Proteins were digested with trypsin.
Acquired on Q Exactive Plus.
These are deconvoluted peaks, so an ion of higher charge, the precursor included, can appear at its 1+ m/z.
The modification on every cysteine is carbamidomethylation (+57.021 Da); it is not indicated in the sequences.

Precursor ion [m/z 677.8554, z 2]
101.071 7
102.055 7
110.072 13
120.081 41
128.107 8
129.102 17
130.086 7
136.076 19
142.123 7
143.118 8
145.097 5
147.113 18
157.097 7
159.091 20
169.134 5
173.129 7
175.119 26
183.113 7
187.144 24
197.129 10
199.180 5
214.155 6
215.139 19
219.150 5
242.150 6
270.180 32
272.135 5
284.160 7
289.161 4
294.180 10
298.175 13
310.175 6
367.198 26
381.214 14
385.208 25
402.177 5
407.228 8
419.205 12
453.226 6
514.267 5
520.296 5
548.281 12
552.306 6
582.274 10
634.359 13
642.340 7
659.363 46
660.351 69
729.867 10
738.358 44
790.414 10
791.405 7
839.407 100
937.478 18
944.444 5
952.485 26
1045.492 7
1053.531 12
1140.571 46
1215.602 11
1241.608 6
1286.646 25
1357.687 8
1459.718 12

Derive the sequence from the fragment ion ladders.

The precursor ion at m/z 677.8554 carries charge 2+, so its neutral mass is 1353.696 Da.

y ladder from the C-terminus, baseline water + proton = 19.018:
y1 175.119: +156.101 = R
y3 453.226: +278.107 = possibly D + Y, or F + M (order not shown)
y4 582.274: +129.048 = E
y? 738.358: +156.084 = possibly R, or G + V (order not shown)
y? 839.407: +101.049 = T
y? 952.485: +113.078 = L/I
y? 1053.531: +101.046 = T
y? 1140.571: +87.040 = S
y? 1241.608: +101.037 = T
From the last y ion to the intact peptide (MH+): 113.10 = L/I

Together the steps give LTSTLT[156.084]E[278.107]R, with each open stretch written as its mass. Leu and Ile weigh the same, so both are written L.

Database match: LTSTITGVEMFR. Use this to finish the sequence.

156.084 = GV (calculated 156.090)
278.107 = MF (calculated 278.109)
The whole peptide comes to 1353.696 Da, against 1353.696 measured.

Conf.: firm, 99%
Explained peaks: y1 (175.119), y3 (453.226), y4 (582.274), y6 (738.358), y7 (839.407), y8 (952.485), y9 (1053.531), y10 (1140.571), y11 (1241.608), b2 (215.139), b2-H2O (197.129), b3-H2O (284.160), b4-H2O (385.208), a2 (187.144), int(GV-CO) (129.102), int(GV) (157.097), E immonium (102.055), F immonium (120.081)